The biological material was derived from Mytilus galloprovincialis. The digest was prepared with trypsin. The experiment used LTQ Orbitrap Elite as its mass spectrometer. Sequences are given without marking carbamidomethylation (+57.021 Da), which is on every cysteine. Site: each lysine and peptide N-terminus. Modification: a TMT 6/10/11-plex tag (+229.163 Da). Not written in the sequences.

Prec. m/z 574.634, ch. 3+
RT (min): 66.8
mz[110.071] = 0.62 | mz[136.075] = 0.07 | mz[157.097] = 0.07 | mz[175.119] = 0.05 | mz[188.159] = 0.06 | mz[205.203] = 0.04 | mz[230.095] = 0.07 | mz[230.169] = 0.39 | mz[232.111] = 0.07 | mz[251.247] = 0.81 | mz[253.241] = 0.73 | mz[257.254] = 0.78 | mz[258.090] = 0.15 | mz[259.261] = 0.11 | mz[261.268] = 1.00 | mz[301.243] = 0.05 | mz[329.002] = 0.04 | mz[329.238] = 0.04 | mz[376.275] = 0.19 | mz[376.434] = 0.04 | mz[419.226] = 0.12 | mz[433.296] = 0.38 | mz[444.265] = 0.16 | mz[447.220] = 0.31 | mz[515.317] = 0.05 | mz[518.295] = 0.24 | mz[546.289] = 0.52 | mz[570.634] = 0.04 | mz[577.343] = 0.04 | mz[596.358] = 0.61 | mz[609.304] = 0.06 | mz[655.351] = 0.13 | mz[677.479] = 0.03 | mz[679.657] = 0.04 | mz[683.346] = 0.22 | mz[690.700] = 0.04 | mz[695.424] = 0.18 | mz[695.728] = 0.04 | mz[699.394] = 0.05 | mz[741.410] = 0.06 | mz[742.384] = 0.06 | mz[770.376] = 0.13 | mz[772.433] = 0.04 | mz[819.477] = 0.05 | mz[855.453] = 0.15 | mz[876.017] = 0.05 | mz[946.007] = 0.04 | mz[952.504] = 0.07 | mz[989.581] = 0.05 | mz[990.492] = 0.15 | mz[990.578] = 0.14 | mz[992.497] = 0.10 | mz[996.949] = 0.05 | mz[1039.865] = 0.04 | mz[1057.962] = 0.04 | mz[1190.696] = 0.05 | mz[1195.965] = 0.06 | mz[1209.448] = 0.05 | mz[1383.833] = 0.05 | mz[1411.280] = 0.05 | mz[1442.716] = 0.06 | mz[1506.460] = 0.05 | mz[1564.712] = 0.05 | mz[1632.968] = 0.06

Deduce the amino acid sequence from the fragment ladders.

Precursor record: m/z 574.634 | charge 3+ | neutral mass 1720.880 Da.

y series read C-terminus first; origin at water plus a proton (19.018):
y1 376.275: +357.257 = K(+229.16)
y2 433.296: +57.021 = G
y3 596.358: +163.062 = Y
y4 695.424: +99.066 = V
y5 855.453: +160.029 = C(+57.02)
y6 952.504: +97.051 = P
The gap from the last y ion to the whole peptide (MH+) is 769.38, which corresponds to a gap (residues unknown)

b series, read from the N-terminus, starting from a proton (1.007):
b2 447.220: +446.213 = a gap (could be C(+57.02) + G, after taking off the terminal +229.16, in either order)
b3 546.289: +99.069 = V
b4 683.346: +137.057 = H
b5 770.376: +87.030 = S

So far the sequence reads <gap 446.213>VHSPCVYGK, with masses in place of the unread parts.

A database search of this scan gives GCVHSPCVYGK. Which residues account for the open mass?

- [+229.1629]-GC[+57.0215]: calculated 446.215, observed 446.213
Total: 1720.879 Da calculated, 1720.880 Da from the precursor.

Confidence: 0.99
Fragment matches: imm. H (110.071) | imm. Y (136.075) | whole tag (230.169) | y1 (376.275) | a2 (419.226) | y2 (433.296) | b2 (447.220) | a3 (518.295) | b3 (546.289) | y3 (596.358) | a4 (655.351) | b4 (683.346) | y4 (695.424) | a5 (742.384) | b5 (770.376) | y5 (855.453) | y6 (952.504)